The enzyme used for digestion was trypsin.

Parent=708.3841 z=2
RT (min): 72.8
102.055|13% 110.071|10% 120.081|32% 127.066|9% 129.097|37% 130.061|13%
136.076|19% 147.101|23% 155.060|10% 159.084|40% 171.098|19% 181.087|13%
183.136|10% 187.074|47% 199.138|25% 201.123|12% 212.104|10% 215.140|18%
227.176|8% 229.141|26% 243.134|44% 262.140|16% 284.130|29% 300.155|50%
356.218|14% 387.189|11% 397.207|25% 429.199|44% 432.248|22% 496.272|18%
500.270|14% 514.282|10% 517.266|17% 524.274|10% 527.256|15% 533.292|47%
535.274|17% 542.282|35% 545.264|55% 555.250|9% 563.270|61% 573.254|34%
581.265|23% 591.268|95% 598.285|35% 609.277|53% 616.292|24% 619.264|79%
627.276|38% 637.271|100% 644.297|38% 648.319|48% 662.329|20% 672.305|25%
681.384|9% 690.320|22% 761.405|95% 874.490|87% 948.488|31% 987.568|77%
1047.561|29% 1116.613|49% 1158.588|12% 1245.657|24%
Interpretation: DALELILDTGIDK [0.99]
Elemental formula: C62H106N14O23; Precursor error: -1.3 ppm
Marked peaks: 102.055: imm. E, 187.074: b2, 262.140: y2, 300.155: b3, 356.218: internal LEL, 387.189: internal LDTG, 429.199: b4, 432.248: y4, 524.274: b5-H2O, 533.292: y5, 542.282: b5, 648.319: y6, 761.405: y7, 874.490: y8, 987.568: y9, 1116.613: y10